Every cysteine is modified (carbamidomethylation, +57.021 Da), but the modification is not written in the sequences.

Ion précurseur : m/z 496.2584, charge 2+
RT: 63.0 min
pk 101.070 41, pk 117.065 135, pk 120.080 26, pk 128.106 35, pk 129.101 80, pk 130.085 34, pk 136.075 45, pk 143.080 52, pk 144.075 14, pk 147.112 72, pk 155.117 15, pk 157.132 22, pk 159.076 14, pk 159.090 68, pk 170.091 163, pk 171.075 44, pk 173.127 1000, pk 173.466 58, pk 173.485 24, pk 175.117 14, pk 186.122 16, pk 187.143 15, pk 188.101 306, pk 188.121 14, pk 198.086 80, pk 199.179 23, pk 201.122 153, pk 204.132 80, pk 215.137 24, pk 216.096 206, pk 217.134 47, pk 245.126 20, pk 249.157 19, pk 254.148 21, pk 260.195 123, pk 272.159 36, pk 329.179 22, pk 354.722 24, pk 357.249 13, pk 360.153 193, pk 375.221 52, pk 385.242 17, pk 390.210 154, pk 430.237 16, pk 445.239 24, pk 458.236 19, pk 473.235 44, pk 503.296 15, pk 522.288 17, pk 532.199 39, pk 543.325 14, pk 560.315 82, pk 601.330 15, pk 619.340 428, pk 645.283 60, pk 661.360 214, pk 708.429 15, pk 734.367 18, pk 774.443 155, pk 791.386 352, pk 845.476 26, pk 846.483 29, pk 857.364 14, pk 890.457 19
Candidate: TVGDPFDLK
Reliability: 99%
Elemental formula: C45H70N10O15; Calculated mass: 990.5022 Da; Precursor error: +0.0 ppm; Share of listed intensity explained: 52%; Cleavages seen: 8 of 8; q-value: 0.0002; From protein: Aldehyde dehydrogenase, mitochondrial (H4Q32_002220, A0ABQ8MNG5); Location: 346-354; Residues the ladder does not order: none
Peaks accounted for: 120.080 = Imm-F; 129.101 = y1-H2O; 130.085 = y1-NH3; 147.112 = y1; 173.127 = a2; 201.122 = b2; 217.134 = int(PF-CO); 245.126 = int(PF); 260.195 = y2; 360.153 = int(DPF); 375.221 = y3; 473.235 = int(PFDL); 522.288 = y4; 601.330 = y5-H2O; 619.340 = y5; 734.367 = y6; 791.386 = y7; 890.457 = y8

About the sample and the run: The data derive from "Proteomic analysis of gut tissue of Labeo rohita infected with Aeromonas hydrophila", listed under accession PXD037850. Species: Labeo rohita. Digestion: trypsin. The mass spectrometer used was Orbitrap Fusion, with HCD as the fragmentation method.